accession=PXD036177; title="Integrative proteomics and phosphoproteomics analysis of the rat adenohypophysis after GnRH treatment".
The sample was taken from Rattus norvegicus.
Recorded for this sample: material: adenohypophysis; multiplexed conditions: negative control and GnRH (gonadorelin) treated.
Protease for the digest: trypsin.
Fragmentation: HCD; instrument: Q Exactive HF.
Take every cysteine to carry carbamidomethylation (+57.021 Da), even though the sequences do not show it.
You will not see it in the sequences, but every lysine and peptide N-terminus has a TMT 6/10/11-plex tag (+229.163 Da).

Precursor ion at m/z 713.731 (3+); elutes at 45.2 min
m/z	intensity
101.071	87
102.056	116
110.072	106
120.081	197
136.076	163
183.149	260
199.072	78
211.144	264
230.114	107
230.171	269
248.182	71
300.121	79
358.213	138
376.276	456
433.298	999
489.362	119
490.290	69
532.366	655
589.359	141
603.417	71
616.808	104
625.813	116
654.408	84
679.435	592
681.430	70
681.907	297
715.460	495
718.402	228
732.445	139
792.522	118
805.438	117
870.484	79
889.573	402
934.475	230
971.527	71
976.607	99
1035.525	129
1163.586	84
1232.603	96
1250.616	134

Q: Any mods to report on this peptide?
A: Yes, the peptide carries oxidation on M1.

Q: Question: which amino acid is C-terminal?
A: Lysine, K.

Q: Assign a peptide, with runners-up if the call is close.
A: M[+15.9949]IVESETQSPLFVGK
Posterior probability: 99%

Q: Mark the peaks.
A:
* 101.071 = imm Q
* 102.056 = imm E
* 120.081 = imm F
* 183.149 = internal PL-CO
* 211.144 = internal PL
* 230.114 = internal TQ
* 230.171 = intact tag
* 358.213 = internal PLF
* 376.276 = y1+
* 433.298 = y2+
* 490.290 = b2+
* 532.366 = y3+
* 589.359 = b3+
* 654.408 = b4-CH4SO+
* 679.435 = y4+
* 718.402 = b4+
* 792.522 = y5+
* 805.438 = b5+
* 870.484 = b6-CH4SO+
* 889.573 = y6+
* 934.475 = b6+
* 971.527 = b7-CH4SO+
* 976.607 = y7+
* 1035.525 = b7+
* 1163.586 = b8+
* 1232.603 = b9-H2O+
* 1250.616 = b9+

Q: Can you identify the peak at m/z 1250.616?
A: It is b9+ at m/z 1250.616: the first 9 residues (MIVESETQS), charge 1+.

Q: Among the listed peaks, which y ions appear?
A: y1, y2, y3, y4, y5, y6 and y7.

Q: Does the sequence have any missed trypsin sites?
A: Count: 0.